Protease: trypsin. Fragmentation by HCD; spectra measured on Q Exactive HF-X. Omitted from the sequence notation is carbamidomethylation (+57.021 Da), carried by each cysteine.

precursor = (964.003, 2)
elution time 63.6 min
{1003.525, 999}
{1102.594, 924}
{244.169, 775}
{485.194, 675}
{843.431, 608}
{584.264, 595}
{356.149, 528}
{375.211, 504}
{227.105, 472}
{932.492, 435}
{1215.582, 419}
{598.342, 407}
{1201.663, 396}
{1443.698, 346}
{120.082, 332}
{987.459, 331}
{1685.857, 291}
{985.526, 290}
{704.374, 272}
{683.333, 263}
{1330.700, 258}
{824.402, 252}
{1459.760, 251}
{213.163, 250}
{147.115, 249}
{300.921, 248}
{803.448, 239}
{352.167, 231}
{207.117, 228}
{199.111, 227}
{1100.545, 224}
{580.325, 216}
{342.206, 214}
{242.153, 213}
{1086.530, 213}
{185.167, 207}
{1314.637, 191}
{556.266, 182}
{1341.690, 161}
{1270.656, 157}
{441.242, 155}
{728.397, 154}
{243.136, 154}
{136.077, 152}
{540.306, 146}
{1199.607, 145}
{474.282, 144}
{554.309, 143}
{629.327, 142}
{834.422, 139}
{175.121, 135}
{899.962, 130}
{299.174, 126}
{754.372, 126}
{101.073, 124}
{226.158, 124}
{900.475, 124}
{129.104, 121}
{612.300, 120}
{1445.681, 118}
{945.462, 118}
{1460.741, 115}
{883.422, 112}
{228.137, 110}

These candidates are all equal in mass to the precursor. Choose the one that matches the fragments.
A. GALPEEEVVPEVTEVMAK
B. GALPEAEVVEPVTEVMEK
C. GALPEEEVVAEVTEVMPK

Choice C, GALPEEEVVAEVTEVMPK.

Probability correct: 0.99
Fragment matches: 147.115 = y1 +K, 244.169 = y2 +P, 375.211 = y3 +M, 474.282 = y4 +V, 704.374 = y6 +TE, 803.448 = y7 +V, 932.492 = y8 +E, 1003.525 = y9 +A, 1102.594 = y10 +V, 1201.663 = y11 +V, 1330.700 = y12 +E, 1459.760 = y13 +E, 1685.857 = y15 +PE, 843.431 = y15²⁺, 899.962 = y16²⁺ +L, 242.153 = b3 +GAL, 129.104 = y1-H2O, 226.158 = y2-H2O, 985.526 = y9-H2O, 834.422 = y15-H2O²⁺, 101.073 = a2, 356.149 = int(PEE), 485.194 = int(PEEE), 584.264 = int(PEEEV), 683.333 = int(PEEEVV)
Likely also present: GNPTIEVEVYTESGAFGR/2 at m/z 963.48, with 175.121 = y1, 824.402 = y8, 1086.530 = y10, 1215.582 = y11, 1443.698 = y13